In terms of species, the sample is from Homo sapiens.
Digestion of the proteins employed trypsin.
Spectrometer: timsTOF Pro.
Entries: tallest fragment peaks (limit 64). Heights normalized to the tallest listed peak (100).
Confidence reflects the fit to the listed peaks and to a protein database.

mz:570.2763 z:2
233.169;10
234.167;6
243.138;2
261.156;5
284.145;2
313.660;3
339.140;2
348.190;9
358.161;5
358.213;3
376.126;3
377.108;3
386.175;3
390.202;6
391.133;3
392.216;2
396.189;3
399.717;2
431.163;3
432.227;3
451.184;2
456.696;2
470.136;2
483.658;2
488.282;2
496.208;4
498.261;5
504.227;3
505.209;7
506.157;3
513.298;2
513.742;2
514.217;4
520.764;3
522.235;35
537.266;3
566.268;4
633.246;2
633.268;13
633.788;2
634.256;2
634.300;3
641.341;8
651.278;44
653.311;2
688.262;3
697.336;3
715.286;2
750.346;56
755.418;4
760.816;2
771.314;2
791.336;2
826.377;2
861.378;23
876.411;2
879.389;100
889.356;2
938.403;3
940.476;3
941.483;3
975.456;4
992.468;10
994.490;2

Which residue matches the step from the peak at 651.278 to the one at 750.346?
Measured gap 99.068 versus residue mass 99.068: a match to valine (V).

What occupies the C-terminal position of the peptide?
Lysine [K].

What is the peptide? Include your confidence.
FIEVEC[Propionamide]SNK
P(correct): 0.99

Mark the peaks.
{"233.17": "a2", "261.16": "b2", "348.19": "y3", "358.16": "internal EVE", "376.13": "internal C[Propionamide]SN", "390.20": "b3", "504.23": "y4-H2O", "505.21": "y4-NH3", "522.24": "y4", "633.27": "y5-H2O", "634.26": "y5-NH3", "651.28": "y5", "750.35": "y6", "861.38": "b7-H2O", "879.39": "b7", "975.46": "y8-NH3", "992.47": "y8"}

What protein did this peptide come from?
Cytosolic non-specific dipeptidase (CNDP2, Q96KP4), residues 217 to 225.